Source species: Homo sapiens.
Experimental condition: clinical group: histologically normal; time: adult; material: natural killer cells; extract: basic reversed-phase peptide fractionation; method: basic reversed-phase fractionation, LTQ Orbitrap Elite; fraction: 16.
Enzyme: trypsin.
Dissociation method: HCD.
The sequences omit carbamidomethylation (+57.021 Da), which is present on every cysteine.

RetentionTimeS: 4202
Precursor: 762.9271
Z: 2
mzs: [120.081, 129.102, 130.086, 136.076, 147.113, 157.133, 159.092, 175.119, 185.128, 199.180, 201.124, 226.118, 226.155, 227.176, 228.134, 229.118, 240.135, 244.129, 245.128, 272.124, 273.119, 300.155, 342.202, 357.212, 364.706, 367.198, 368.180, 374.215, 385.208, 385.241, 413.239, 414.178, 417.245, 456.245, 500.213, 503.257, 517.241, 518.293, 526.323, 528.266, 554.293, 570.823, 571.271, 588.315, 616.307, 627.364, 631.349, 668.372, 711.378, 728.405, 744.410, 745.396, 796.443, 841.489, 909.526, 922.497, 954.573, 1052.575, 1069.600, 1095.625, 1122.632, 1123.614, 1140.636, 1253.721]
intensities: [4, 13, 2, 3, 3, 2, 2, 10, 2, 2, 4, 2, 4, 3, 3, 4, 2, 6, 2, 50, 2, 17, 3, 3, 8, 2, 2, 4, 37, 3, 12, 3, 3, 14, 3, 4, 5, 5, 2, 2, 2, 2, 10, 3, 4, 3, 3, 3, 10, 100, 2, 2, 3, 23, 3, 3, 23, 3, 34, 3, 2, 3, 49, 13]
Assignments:
- 175.119: y(1)
- 374.215: y(3)
- 503.257: y(4)
- 631.349: y(5)
- 728.405: y(6)
- 364.706: y(6)++
- 841.489: y(7)
- 954.573: y(8)
- 1069.600: y(9)
- 1140.636: y(10)
- 570.823: y(10)++
- 1253.721: y(11)
- 627.364: y(11)++
- 272.124: b(2)
- 385.208: b(3)
- 456.245: b(4)
- 571.271: b(5)
- 711.378: y(6)-NH3
- 1052.575: y(9)-NH3
- 1122.632: y(10)-H2O
- 1123.614: y(10)-NH3
- 367.198: b(3)-H2O
- 244.129: a(2)
- 357.212: a(3)
- 157.133: LA-CO internal
- 185.128: LA internal
- 199.180: IL-CO internal
- 201.124: DL-CO internal
- 226.155: PK internal
- 227.176: IL internal
- 229.118: DL internal
- 300.155: LAD internal
- 342.202: DLI internal
- 413.239: ILAD internal
- 554.293: PKEQA internal
Sequence: (+43.01)-DILADLIPKEQAR (almost certain)
Mass error: +5.8 ppm
Intensity explained: 84%
Bond coverage: 10 of 12
Residues whose order the peaks leave open: D1-I2, Q11-A12